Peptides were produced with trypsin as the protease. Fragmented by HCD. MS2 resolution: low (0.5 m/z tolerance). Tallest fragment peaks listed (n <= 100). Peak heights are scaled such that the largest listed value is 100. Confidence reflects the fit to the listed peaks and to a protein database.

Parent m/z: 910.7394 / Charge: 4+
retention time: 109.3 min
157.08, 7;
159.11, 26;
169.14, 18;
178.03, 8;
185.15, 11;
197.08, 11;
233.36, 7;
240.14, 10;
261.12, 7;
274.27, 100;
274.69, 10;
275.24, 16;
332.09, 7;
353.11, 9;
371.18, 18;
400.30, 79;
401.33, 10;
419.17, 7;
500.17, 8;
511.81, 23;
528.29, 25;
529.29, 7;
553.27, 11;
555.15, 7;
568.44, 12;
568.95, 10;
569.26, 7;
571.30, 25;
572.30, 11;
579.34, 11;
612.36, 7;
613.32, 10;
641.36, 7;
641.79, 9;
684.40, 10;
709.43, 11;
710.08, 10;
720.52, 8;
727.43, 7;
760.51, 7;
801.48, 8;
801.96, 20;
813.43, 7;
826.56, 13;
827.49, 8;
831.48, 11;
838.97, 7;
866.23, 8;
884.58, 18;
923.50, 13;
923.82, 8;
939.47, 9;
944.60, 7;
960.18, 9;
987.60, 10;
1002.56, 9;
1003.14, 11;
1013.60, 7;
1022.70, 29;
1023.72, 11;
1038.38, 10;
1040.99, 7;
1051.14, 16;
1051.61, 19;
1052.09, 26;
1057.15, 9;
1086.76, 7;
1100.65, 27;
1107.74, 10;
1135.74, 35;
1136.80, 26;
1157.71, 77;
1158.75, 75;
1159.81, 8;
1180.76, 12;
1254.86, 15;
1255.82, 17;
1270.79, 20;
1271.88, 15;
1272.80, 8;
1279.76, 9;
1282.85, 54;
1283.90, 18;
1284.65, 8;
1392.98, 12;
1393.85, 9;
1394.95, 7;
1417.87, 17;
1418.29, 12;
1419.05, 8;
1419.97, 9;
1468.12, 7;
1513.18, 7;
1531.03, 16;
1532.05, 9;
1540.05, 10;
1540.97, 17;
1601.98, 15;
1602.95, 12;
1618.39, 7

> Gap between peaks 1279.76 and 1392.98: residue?
Observed difference: 113.22. Matching residue: leucine or isoleucine (L/I). Residue mass: 113.08.

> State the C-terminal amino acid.
Arginine, written R.

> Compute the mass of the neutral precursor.
Using (m/z − 1.00728) × 4, the mass is 3638.928 Da.

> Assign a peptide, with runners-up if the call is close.
GSLPVVNLRDEVLFPSWEALFLGSEGWLKPGAR (99%)

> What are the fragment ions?
157.08 y(1)-H2O
159.11 imm. W
240.14 b(3)-H2O
400.30 y(4)
401.33 y(4) 13C
528.29 y(5)
529.29 y(5) 13C
553.27 b(6)
579.34 y(11)^2+
641.36 y(6)
709.43 y(13)^2+
801.48 y(15)^2+
866.23 y(16)^2+
884.58 y(8)
1002.56 y(18)^2+
1013.60 y(9)
1051.14 y(19)^2+
1051.61 b(10)
1100.65 y(10)
1157.71 y(11)
1180.76 b(11)
1270.79 y(12)
1271.88 y(12) 13C
1279.76 b(12)
1392.98 b(13)
1393.85 b(13) 13C
1417.87 y(13)
1531.03 y(14)
1532.05 y(14) 13C
1540.05 b(14)
1601.98 y(15)
1602.95 y(15) 13C

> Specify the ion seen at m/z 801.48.
Peak at m/z 801.48, assigned y(15)^2+: the last 15 residues (ALFLGSEGWLKPGAR), charge 2+.

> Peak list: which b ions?
b6, b10, b11, b12, b13 and b14.

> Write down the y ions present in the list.
y4, y5, y6, y8, y9, y10, y11, y12, y13, y14, y15, y16, y18 and y19.